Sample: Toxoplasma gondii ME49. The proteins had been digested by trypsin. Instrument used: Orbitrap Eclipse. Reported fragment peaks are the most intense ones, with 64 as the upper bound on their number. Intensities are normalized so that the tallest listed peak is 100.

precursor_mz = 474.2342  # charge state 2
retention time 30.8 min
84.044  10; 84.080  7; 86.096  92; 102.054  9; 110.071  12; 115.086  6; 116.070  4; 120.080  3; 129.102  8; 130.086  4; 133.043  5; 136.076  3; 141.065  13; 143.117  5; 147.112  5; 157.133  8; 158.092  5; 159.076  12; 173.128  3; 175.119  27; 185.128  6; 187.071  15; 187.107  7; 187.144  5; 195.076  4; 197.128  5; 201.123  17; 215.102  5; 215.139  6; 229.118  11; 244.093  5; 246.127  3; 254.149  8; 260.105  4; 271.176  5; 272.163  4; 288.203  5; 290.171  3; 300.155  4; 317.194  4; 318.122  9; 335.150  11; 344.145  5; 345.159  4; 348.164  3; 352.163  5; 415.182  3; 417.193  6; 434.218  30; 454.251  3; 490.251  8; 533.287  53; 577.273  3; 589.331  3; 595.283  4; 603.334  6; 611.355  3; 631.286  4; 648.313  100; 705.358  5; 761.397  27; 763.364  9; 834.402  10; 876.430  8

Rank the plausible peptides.
1) ADIDVVC(+57.02)R [confident]

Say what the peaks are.
175.119 = y1 | 335.150 = y2 | 434.218 = y3 | 533.287 = y4 | 648.313 = y5 | 761.397 = y6 | 876.430 = y7 | 187.071 = b2 | 300.155 = b3 | 415.182 = b4 | 158.092 = y1-17 | 318.122 = y2-17 | 417.193 = y3-17 | 631.286 = y5-17 | 159.076 = a2 | 272.163 = a3 | 187.107 = int. DV-28 | 201.123 = int. DI-28 | 215.102 = int. DV | 229.118 = int. DI | 260.105 = int. VC(+57.02) | 344.145 = int. DID | 86.096 = immonium L/I | 133.043 = immonium C(cam)

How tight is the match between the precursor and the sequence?
The calculated m/z comes out at 474.2344, for an error of -0.4 ppm.

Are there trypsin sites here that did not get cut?
Zero.

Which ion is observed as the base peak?
At m/z 648.313: y5, corresponding to the last 5 residues (DVVCR), charge 1+.